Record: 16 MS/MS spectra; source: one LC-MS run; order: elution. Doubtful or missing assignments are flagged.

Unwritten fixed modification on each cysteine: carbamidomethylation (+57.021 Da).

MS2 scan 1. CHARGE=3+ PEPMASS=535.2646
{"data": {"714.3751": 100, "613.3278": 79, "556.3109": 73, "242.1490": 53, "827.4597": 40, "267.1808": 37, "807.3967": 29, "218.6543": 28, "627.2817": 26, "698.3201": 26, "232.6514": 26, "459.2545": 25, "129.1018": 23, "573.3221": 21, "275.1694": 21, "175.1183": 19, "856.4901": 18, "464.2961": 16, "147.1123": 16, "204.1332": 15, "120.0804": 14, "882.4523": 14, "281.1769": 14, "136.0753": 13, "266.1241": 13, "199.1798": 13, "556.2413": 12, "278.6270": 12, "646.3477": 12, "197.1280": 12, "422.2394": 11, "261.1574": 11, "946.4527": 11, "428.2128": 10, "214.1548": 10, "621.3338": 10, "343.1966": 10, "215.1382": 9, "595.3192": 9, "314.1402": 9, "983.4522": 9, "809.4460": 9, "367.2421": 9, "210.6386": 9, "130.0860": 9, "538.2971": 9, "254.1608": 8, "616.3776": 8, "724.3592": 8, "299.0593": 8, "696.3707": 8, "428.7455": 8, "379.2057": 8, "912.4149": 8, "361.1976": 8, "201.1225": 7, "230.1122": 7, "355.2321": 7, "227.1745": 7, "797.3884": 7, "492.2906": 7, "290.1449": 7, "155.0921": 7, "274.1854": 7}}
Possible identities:
- CPSSTDVPIKDEVR isolated at M+1 (weak)
Marked peaks:
  175.1183 y1
  274.1854 y2
  646.3477 y5
  856.4901 y7
  428.7455 y7++

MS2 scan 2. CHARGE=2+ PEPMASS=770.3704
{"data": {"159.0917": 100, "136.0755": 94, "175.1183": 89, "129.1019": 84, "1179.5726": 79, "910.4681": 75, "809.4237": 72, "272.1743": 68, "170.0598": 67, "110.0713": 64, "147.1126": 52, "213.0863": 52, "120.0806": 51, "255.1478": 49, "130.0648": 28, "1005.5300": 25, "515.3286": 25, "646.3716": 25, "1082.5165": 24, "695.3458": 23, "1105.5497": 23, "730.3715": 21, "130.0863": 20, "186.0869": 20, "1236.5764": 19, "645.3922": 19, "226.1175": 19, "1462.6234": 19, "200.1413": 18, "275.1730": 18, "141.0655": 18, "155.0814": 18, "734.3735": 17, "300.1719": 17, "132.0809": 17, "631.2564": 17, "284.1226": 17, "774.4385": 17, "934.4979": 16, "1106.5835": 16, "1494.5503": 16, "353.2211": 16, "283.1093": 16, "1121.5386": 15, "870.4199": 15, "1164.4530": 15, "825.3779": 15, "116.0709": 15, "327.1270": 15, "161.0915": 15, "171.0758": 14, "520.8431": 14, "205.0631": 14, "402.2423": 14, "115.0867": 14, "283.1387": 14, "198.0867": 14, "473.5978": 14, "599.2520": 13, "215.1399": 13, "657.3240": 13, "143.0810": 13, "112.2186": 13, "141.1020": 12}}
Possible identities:
- STNGPGDTYMLQVR isolated at M+1 (strong)
Share of listed intensity explained: 30% | Cleavages seen: 9 of 13 | Protein's organism: Mytilus edulis | Residues whose order the peaks leave open: S1-N3, G6-D7, Q12-V13
Marked peaks:
  175.1183 y1
  402.2423 y3
  515.3286 y4
  646.3716 y5
  809.4237 y6
  910.4681 y7
  1082.5165 y9
  1179.5726 y10
  1236.5764 y11
  171.0758 b2-H2O
  161.0915 a2
  327.1270 int. GPGD
  136.0755 Imm-Y

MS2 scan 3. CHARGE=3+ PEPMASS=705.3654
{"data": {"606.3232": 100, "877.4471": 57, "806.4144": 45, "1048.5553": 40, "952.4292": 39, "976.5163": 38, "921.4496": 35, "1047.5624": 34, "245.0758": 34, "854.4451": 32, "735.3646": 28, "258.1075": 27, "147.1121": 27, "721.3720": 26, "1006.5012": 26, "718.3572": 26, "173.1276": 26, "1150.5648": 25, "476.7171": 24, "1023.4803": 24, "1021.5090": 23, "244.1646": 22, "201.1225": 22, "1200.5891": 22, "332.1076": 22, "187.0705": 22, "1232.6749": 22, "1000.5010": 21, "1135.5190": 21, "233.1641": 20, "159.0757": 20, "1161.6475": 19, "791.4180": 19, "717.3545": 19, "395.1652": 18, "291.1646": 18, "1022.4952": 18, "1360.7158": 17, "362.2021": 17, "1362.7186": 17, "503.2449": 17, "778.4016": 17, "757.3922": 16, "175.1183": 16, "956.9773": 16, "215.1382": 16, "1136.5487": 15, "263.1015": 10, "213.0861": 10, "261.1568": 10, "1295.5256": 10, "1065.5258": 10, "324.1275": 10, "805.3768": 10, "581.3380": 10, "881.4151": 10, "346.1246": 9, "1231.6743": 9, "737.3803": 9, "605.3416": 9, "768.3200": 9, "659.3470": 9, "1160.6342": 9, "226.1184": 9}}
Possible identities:
- ISDEIGHEALAVAFRPGSDK isolated at M+2 (very strong)
Share of listed intensity explained: 37% | Cleavages seen: 11 of 19 | Protein's organism: Mytilus edulis | Residues whose order the peaks leave open: I1-S2, D3-H7, P16-D19
Marked peaks:
  147.1121 y1
  503.2449 y5
  659.3470 y6
  806.4144 y7
  877.4471 y8
  976.5163 y9
  1047.5624 y10
  1160.6342 y11
  1231.6743 y12
  1360.7158 y13
  201.1225 b2
  952.4292 b9
  476.7171 b9++
  1065.5258 b10
  1136.5487 b11
  718.3572 b14-H2O++
  173.1276 a2
  324.1275 int. GHE
  332.1076 int. SDE
  395.1652 int. GHEA
  1161.6475 y11 iso1
  1232.6749 y12 iso1

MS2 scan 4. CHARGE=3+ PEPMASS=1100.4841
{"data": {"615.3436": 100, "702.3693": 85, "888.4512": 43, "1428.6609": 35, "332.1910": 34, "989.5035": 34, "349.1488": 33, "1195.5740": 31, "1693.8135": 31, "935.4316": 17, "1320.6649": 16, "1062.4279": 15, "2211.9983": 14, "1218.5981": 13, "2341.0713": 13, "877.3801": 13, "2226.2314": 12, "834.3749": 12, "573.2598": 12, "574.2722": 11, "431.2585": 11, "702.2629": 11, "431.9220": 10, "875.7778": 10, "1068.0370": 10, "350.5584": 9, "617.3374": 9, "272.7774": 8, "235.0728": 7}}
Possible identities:
- QGYLQGDDTTYTCSATSETTQTWSPSVNAK isolated at M+2 (moderate)
- QGYLQ[Deamidated]GDDTTYTCSATSETTQTWSPSVNAK isolated at M+1 (very weak)
The 1 Da shift has two readings: isotope or deamidation.
Protein's organism: Mytilus edulis
Marked peaks (best match):
  332.1910 y3
  431.2585 y4
  615.3436 y6
  702.3693 y7
  888.4512 y8
  989.5035 y9
  1218.5981 y11
  349.1488 b3
  573.2598 b5-NH3
  1062.4279 b10-NH3

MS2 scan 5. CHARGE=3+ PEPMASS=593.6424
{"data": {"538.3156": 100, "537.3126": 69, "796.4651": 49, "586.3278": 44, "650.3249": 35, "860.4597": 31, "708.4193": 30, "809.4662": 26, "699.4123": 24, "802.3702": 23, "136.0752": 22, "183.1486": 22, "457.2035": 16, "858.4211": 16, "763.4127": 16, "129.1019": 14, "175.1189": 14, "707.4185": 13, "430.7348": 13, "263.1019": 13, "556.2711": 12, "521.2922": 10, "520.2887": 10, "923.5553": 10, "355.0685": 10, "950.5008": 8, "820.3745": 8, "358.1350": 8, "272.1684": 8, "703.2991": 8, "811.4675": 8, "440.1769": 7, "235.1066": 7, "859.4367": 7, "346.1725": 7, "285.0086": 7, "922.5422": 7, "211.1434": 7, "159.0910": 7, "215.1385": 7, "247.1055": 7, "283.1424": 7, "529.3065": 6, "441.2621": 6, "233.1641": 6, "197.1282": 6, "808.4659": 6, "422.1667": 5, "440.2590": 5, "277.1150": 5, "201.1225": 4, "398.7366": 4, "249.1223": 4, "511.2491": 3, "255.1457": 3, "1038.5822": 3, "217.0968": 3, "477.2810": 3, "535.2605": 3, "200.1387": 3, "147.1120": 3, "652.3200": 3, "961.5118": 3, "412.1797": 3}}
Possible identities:
- VN[Deamidated]GGQVYTVPLGGM[Oxidation]LTR (strong)
Mass error: +1.2 ppm | Share of listed intensity explained: 39% | Cleavages seen: 7 of 16 | Residues whose order the peaks leave open: V1-Q5, Y7-T8, G12-T16
Marked peaks:
  175.1189 y1
  650.3249 y6
  763.4127 y7
  860.4597 y8
  430.7348 y8++
  457.2035 b5
  556.2711 b6
  820.3745 b8
  529.3065 y5-CH4SO
  586.3278 y6-CH4SO
  699.4123 y7-CH4SO
  796.4651 y8-CH4SO
  398.7366 y8-CH4SO++
  440.1769 b5-NH3
  802.3702 b8-H2O
  358.1350 int. N[Deamidated]GGQ
  136.0752 Imm-Y

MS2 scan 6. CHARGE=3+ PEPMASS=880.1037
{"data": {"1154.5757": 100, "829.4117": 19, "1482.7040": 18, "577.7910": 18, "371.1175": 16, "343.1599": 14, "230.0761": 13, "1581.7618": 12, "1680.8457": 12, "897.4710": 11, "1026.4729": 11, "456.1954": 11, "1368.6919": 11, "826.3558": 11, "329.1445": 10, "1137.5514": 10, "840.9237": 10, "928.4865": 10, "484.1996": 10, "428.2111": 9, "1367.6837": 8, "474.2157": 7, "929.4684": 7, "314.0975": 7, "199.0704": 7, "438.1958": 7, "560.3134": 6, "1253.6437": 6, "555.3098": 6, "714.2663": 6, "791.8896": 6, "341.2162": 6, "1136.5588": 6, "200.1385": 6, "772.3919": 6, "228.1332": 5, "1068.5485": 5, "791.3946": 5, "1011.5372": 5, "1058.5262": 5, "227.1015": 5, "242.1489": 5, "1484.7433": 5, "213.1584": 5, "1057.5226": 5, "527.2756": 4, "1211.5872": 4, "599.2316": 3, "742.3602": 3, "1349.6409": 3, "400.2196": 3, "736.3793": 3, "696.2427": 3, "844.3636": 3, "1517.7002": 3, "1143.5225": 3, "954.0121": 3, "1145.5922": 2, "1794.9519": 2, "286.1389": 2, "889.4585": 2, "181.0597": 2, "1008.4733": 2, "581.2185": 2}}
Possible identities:
- ESDGIDNIIVVDNVPEVGPDRQEK isolated at M+1 (strong)
Share of listed intensity explained: 77% | Cleavages seen: 14 of 23 | Residues whose order the peaks leave open: E1-I5, D6-N7, P19-D20, R21-K24
Marked peaks:
  560.3134 y4
  772.3919 y6
  829.4117 y7
  928.4865 y8
  1057.5226 y9
  1154.5757 y10
  577.7910 y10++
  1253.6437 y11
  1367.6837 y12
  1482.7040 y13
  791.3946 y14++
  1680.8457 y15
  840.9237 y15++
  897.4710 y16++
  954.0121 y17++
  1068.5485 y19++
  844.3636 b8
  1136.5588 y10-H2O
  1137.5514 y10-NH3
  199.0704 b2-H2O
  314.0975 b3-H2O
  371.1175 b4-H2O
  484.1996 b5-H2O
  599.2316 b6-H2O
  826.3558 b8-H2O
  200.1385 int. NI-CO
  213.1584 int. IV
  227.1015 int. PE
  228.1332 int. NI
  230.0761 int. DN
  286.1389 int. DGI
  329.1445 int. VDN
  341.2162 int. NII
  343.1599 int. IDN
  428.2111 int. VVDN
  791.8896 y14++ iso1
  1058.5262 y9 iso1
  1368.6919 y12 iso1

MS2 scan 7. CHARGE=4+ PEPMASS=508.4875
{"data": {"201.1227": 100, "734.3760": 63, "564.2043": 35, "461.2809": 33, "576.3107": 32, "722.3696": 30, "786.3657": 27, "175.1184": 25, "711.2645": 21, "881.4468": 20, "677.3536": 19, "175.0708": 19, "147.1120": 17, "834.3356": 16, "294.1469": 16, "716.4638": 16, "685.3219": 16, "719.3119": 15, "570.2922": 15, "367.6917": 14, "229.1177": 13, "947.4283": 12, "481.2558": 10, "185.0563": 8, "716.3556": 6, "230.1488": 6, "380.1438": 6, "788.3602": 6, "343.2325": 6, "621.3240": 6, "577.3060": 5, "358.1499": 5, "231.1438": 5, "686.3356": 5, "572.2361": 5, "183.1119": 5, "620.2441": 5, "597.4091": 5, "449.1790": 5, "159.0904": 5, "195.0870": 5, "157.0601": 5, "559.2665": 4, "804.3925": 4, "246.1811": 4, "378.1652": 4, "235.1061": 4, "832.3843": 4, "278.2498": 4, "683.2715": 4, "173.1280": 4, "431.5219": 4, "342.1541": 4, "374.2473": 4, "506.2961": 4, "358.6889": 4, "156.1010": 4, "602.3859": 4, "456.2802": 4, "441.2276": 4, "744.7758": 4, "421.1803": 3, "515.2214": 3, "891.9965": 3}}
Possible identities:
- DSDFGHYVDLFGTDSAKR isolated at M+1 (strong)
Share of listed intensity explained: 34% | Cleavages seen: 7 of 17 | Protein's organism: Mytilus edulis | Residues whose order the peaks leave open: D1-L10, A16-K17
Marked peaks:
  175.1184 y1
  374.2473 y3
  461.2809 y4
  231.1438 y4++
  576.3107 y5
  677.3536 y6
  734.3760 y7
  367.6917 y7++
  881.4468 y8
  441.2276 y8++
  358.6889 y7-H2O++
  185.0563 b2-H2O
  175.0708 a2
  342.1541 int. FGH
  358.1499 int. GHY
  378.1652 int. YVD
  515.2214 int. HYVD

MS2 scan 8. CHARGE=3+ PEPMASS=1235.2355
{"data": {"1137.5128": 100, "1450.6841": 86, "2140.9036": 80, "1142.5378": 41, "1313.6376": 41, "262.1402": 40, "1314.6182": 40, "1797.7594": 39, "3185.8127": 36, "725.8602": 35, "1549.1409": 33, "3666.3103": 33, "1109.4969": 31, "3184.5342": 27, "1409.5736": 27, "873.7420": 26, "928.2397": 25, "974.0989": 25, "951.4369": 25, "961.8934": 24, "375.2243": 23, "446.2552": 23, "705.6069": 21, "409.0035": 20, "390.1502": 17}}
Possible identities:
- YDFRPSGQWPYGNNDAAAEIHDFNTGVAYAIDK isolated at M+1 (strong)
Share of listed intensity explained: 45% | Cleavages seen: 8 of 32 | Residues whose order the peaks leave open: Y1-Q8, P10-D15, A16-I20, D22-Y29, D32-K33
Marked peaks:
  262.1402 y2
  375.2243 y3
  446.2552 y4
  1313.6376 y12
  1450.6841 y13
  725.8602 y13++
  951.4369 b8
  1137.5128 b9
  1797.7594 b15

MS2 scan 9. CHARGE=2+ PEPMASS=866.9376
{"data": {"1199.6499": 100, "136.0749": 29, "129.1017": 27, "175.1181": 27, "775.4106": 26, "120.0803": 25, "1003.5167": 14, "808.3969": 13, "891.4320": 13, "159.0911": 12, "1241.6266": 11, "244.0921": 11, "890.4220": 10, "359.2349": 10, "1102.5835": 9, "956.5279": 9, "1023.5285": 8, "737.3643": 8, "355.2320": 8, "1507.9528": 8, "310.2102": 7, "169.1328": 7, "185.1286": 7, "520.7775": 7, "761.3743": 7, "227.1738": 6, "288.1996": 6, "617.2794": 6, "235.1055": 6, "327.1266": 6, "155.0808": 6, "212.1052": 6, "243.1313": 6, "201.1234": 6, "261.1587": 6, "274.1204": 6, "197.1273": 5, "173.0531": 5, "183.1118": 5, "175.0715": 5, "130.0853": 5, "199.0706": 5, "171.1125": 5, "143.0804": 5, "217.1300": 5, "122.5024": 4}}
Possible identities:
- AASSSEPVIDAMVDALR isolated at M+1 (very strong)
Share of listed intensity explained: 44% | Cleavages seen: 9 of 16 | Protein's organism: Mytilus edulis | Residues whose order the peaks leave open: S3-E6, A11-D14
Marked peaks:
  175.1181 y1
  288.1996 y2
  359.2349 y3
  775.4106 y7
  890.4220 y8
  1003.5167 y9
  1102.5835 y10
  1199.6499 y11
  143.0804 b2
  212.1052 b3-H2O
  310.2102 int. PVI
  891.4320 y8 iso1

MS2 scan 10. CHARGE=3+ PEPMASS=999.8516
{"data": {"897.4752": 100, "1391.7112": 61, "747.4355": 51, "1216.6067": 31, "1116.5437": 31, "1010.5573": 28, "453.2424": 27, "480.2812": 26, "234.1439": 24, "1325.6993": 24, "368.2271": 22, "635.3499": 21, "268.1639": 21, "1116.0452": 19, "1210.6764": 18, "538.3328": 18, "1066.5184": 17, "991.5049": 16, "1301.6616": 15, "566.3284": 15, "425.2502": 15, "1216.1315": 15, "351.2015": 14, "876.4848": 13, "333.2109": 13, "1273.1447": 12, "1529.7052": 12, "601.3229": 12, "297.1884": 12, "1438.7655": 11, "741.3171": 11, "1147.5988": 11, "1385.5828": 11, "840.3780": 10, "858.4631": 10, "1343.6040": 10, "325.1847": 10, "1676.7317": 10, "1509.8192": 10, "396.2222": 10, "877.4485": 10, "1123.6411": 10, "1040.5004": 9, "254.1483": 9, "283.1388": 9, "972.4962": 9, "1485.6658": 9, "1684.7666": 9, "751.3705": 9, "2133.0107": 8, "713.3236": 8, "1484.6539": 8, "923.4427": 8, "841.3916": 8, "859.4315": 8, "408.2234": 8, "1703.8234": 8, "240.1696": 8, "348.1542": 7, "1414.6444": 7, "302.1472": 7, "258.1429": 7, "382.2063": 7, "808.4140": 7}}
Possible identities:
- AGGPLGLSIVGGSDLSSHPFGVDEPGIFVSK isolated at M+1 (very strong)
Share of listed intensity explained: 48% | Cleavages seen: 16 of 30 | Protein's organism: Mytilus edulis | Residues whose order the peaks leave open: A1-P4, S8-I9, G11-S16, S17-H18, P19-F20, G21-V22, P25-G26, S30-K31
Marked peaks:
  234.1439 y2
  333.2109 y3
  480.2812 y4
  297.1884 y5++
  747.4355 y7
  876.4848 y8
  991.5049 y9
  1147.5988 y11
  1391.7112 y13
  808.4140 y15++
  1066.5184 y21++
  1116.0452 y22++
  283.1388 b4
  396.2222 b5
  453.2424 b6
  566.3284 b7
  858.4631 y8-H2O
  635.3499 b8-H2O
  1116.5437 b24-H2O++
  368.2271 a5
  425.2502 a6
  538.3328 a7
  258.1429 int. GLS
  268.1639 int. GPL
  302.1472 int. PFG
  325.1847 int. GGPL

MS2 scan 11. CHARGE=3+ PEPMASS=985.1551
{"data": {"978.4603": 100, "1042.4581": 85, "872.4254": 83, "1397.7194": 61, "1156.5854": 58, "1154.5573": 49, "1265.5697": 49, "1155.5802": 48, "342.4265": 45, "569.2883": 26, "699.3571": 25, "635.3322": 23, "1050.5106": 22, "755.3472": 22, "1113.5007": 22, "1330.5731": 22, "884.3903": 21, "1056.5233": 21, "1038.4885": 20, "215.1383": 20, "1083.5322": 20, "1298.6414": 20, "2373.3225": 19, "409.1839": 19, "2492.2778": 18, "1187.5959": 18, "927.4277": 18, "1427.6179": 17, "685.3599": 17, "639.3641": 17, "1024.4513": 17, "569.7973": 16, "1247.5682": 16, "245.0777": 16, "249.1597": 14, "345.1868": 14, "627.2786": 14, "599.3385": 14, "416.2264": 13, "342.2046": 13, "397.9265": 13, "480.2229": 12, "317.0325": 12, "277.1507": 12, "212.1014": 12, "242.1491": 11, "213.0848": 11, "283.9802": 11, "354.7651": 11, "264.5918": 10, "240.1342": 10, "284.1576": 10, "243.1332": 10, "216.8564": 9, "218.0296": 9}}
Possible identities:
- KEIEVDSAPSVLEILDTAGTEQFASM[Oxidation]R isolated at M+1 (strong)
Share of listed intensity explained: 56% | Cleavages seen: 11 of 26 | Protein's organism: Mytilus edulis | Residues whose order the peaks leave open: K1-V5, D6-A8, P9-S10, L12-E13, I14-T17, G19-T20, Q22-F23, S25-R27
Marked peaks:
  409.1839 y3
  480.2229 y4
  755.3472 y6
  884.3903 y7
  1042.4581 y9
  1113.5007 y10
  599.3385 b5
  872.4254 b8
  1056.5233 b10
  1155.5802 b11
  1397.7194 b13
  699.3571 b13++
  345.1868 y3-CH4SO
  416.2264 y4-CH4SO
  978.4603 y9-CH4SO
  1024.4513 y9-H2O
  1265.5697 y12-CH4SO
  240.1342 b2-H2O
  569.2883 b11-H2O++
  284.1576 int. PSV
  1156.5854 b11 iso1

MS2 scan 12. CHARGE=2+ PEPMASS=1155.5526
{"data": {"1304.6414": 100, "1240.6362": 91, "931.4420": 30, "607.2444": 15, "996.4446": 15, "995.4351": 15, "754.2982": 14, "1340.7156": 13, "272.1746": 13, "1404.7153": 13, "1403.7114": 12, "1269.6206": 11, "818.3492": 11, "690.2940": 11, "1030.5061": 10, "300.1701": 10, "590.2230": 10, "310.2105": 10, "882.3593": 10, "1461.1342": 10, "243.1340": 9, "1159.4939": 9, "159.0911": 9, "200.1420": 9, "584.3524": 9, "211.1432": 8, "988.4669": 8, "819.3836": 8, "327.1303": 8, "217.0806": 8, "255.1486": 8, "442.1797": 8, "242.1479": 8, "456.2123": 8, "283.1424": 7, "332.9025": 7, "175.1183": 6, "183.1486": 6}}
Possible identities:
- WLQDTFDVPLVIQM[Oxidation]TDDEK isolated at M+1 (strong)
Share of listed intensity explained: 67% | Cleavages seen: 6 of 18 | Residues whose order the peaks leave open: W1-L2, Q3-D7, P9-V11, M14-K19
Marked peaks:
  754.2982 y6
  882.3593 y7
  995.4351 y8
  1304.6414 y11
  1403.7114 y12
  300.1701 b2
  590.2230 y5-NH3
  690.2940 y6-CH4SO
  818.3492 y7-CH4SO
  931.4420 y8-CH4SO
  1030.5061 y9-CH4SO
  1240.6362 y11-CH4SO
  272.1746 a2
  310.2105 int. VPL
  159.0911 Imm-W
  996.4446 y8 iso1
  1404.7153 y12 iso1

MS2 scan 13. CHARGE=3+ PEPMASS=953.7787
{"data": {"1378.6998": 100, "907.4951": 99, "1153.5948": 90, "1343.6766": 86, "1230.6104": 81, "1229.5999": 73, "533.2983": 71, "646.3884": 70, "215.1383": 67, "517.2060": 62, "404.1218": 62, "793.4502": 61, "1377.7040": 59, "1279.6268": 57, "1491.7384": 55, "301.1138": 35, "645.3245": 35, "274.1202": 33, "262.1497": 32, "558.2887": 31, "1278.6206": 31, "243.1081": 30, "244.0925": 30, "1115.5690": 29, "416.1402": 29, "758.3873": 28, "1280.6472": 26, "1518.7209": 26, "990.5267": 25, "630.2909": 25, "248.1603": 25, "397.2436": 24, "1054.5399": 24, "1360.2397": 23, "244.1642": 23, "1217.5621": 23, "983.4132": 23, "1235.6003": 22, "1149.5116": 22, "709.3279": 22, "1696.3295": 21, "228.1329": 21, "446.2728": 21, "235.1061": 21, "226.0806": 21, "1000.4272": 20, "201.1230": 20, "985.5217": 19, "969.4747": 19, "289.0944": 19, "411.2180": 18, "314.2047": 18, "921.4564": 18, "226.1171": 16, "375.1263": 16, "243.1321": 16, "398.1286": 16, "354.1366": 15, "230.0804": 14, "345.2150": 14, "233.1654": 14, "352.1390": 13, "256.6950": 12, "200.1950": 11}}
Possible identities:
- ICQDIQNQLYDSYYM[Oxidation]NFISAISR isolated at M+1 (strong)
Share of listed intensity explained: 33% | Cleavages seen: 10 of 22 | Protein's organism: Mytilus edulis | Residues whose order the peaks leave open: I1-C2, Q3-D4, Q6-Y14, A20-I21, S22-R23
Marked peaks:
  262.1497 y2
  446.2728 y4
  533.2983 y5
  646.3884 y6
  793.4502 y7
  907.4951 y8
  1054.5399 y9
  274.1202 b2
  517.2060 b4
  630.2909 b5
  990.5267 y9-CH4SO
  1153.5948 y10-CH4SO
  1518.7209 y13-CH4SO
  983.4132 b8-NH3
  404.1218 int. CQD

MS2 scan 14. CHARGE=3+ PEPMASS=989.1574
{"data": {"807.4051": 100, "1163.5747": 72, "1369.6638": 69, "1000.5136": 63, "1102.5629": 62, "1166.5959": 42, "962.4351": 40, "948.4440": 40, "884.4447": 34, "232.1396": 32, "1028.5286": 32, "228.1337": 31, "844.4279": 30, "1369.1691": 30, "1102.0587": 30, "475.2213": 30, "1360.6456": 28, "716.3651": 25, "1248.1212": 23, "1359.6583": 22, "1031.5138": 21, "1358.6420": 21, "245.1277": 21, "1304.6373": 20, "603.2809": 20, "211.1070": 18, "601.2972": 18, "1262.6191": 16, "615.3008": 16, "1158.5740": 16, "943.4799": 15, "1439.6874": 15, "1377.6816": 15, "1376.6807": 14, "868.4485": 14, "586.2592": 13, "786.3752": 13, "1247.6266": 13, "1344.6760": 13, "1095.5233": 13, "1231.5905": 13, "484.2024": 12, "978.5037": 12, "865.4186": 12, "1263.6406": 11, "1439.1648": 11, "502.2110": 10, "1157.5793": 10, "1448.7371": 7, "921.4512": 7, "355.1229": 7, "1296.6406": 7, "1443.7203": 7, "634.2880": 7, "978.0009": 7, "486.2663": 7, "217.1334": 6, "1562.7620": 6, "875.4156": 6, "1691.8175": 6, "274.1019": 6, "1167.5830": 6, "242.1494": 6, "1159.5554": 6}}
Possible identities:
- EVSDAISTLPFIQ[Deamidated]DANVYGVQIQGADGR isolated at M+1 (weak)
- EVSDAISTLPFIQDANVYGVQIQGADGR isolated at M+2 (very weak)
- EVSDAISTLPFIQDAN[Deamidated]VYGVQIQGADGR isolated at M+1 (very weak)
The 1 Da shift has two readings: isotope or deamidation.
Protein's organism: Mytilus edulis
Marked peaks (best match):
  232.1396 y2
  475.2213 y5
  603.2809 y6
  716.3651 y7
  844.4279 y8
  943.4799 y9
  1000.5136 y10
  1163.5747 y11
  1376.6807 y13
  1562.7620 y15
  1691.8175 y16
  502.2110 b5
  615.3008 b6
  586.2592 y6-NH3
  1359.6583 y13-NH3
  1166.5959 y22-H2O++
  211.1070 b2-H2O
  484.2024 b5-H2O
  274.1019 int. SDA
  1377.6816 y13 iso1

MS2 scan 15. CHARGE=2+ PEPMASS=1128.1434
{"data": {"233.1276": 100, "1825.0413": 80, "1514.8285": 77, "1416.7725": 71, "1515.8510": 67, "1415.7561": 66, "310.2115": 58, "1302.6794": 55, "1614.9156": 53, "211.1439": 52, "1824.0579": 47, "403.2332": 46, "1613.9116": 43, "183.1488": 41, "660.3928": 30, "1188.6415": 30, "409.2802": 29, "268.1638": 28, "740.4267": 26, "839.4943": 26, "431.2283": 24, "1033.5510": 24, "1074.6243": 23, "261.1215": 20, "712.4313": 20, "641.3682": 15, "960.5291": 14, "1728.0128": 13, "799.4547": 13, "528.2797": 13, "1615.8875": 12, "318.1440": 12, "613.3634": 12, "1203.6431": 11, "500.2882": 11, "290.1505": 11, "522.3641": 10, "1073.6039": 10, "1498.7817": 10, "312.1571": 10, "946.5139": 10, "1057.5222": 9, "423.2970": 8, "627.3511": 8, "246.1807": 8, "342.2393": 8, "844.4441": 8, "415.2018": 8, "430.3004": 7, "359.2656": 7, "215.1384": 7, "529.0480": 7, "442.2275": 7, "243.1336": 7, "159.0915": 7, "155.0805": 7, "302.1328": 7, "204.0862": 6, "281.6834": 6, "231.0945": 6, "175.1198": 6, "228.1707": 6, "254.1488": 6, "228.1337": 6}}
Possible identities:
- LGPYPIVVLNDINSVTEALVK isolated at M+1 (very strong)
Share of listed intensity explained: 54% | Cleavages seen: 14 of 20 | Protein's organism: Mytilus edulis | Residues whose order the peaks leave open: L1-P3, N13-V15, T16-E17, V20-K21
Marked peaks:
  246.1807 y2
  359.2656 y3
  430.3004 y4
  660.3928 y6
  960.5291 y9
  1073.6039 y10
  1188.6415 y11
  1302.6794 y12
  1415.7561 y13
  1514.8285 y14
  1613.9116 y15
  1824.0579 y17
  268.1638 b3
  431.2283 b4
  528.2797 b5
  641.3682 b6
  740.4267 b7
  839.4943 b8
  228.1707 y2-H2O
  342.2393 y3-NH3
  403.2332 a4
  500.2882 a5
  613.3634 a6
  712.4313 a7
  302.1328 int. TEA
  310.2115 int. PIV
  318.1440 int. GPY
  409.2802 int. PIVV
  442.2275 int. VLND
  522.3641 int. PIVVL
  1614.9156 y15 iso1

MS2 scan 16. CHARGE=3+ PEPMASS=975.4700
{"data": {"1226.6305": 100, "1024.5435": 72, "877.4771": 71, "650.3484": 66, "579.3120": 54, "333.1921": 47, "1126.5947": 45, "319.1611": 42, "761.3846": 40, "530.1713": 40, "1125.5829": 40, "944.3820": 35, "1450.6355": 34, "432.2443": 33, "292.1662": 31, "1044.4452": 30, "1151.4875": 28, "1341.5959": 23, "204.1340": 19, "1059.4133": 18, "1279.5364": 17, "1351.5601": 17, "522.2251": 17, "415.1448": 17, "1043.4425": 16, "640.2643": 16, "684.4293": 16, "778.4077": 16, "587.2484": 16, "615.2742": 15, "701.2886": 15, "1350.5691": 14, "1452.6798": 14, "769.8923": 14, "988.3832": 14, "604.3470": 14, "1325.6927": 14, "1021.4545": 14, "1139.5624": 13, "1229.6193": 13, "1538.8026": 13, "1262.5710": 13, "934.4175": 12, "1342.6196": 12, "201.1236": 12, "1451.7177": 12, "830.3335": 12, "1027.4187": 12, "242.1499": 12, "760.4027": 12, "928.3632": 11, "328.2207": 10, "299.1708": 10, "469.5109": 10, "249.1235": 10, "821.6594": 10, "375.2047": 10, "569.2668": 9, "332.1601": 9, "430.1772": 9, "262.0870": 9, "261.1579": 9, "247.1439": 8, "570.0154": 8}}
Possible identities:
- NM[Oxidation]DPLNENVVSLLQN[Deamidated]SSDSFVSAIWK (moderate)
- NM[Oxidation]DPLNENVVSLLQ[Deamidated]NSSDSFVSAIWK (very weak)
Protein's organism: Mytilus edulis
Marked peaks (best match):
  333.1921 y2
  604.3470 y5
  1139.5624 y10
  262.0870 b2
  587.2484 b5
  701.2886 b6
  830.3335 b7
  944.3820 b8
  1043.4425 b9
  1342.6196 b12
  1452.6798 y13-NH3

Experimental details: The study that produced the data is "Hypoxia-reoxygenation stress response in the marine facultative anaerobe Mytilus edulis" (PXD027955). organism=Mytilus edulis. Digestive gland mitochondria; Pro-Q Diamond phosphoprotein enrichment; short SDS-PAGE, in-gel reduction, alkylation, trypsin digestion, StageTip cleanup; nano-LC reversed phase ESI-MS/MS on Q Exactive Plus, label-free. Proteolysis: trypsin.